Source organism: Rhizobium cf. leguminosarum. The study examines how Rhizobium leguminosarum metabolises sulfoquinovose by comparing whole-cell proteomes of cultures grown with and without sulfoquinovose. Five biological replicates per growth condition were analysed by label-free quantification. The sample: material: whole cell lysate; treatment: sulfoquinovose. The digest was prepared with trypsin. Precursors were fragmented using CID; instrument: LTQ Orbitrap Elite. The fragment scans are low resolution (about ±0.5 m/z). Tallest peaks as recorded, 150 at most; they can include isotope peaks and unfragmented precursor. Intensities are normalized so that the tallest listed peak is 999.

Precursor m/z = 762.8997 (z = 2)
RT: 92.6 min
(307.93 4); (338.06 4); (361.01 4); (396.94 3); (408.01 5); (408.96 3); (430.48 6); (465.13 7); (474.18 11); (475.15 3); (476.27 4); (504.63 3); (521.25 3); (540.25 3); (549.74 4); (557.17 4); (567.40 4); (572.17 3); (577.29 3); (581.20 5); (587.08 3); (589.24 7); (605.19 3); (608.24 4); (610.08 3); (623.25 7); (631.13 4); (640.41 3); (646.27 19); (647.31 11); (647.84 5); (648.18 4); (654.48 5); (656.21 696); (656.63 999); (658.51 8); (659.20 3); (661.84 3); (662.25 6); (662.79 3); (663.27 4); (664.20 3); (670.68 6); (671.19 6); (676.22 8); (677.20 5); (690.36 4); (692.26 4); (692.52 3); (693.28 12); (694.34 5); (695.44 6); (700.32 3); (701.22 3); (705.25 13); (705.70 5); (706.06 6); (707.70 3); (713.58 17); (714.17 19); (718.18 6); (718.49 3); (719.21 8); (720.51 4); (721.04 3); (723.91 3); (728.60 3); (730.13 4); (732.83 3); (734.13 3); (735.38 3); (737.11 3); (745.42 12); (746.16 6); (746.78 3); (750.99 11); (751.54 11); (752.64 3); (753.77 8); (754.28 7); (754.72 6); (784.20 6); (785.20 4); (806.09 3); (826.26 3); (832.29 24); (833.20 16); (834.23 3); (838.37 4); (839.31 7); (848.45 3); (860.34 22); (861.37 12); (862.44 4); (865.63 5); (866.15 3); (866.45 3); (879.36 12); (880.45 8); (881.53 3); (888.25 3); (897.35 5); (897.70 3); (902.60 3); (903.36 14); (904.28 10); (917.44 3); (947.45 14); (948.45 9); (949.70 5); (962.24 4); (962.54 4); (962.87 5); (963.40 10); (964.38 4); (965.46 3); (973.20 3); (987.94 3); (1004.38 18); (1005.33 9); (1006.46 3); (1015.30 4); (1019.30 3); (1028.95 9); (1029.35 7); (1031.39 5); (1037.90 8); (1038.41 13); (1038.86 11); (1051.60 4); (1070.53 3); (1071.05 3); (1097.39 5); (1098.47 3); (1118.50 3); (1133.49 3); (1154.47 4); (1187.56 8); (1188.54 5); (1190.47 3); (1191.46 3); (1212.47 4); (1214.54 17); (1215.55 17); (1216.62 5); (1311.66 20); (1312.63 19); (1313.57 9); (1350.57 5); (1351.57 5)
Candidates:
- VNPPITAWGDLWR [99%]
Modified residues: none; Formula: C72H105N19O18; Precursor mass error: -2.4 ppm; Share of listed intensity explained: 41%; Neutral mass: 1523.785 Da; Stretches of unproven order: V1-N2, P3-A7, W8-R13
Fragment matches: 656.63 is y_11(2+) | 832.29 is y_6 | 833.20 is y_6 iso1 | 1311.66 is y_11 | 1312.63 is y_11 iso1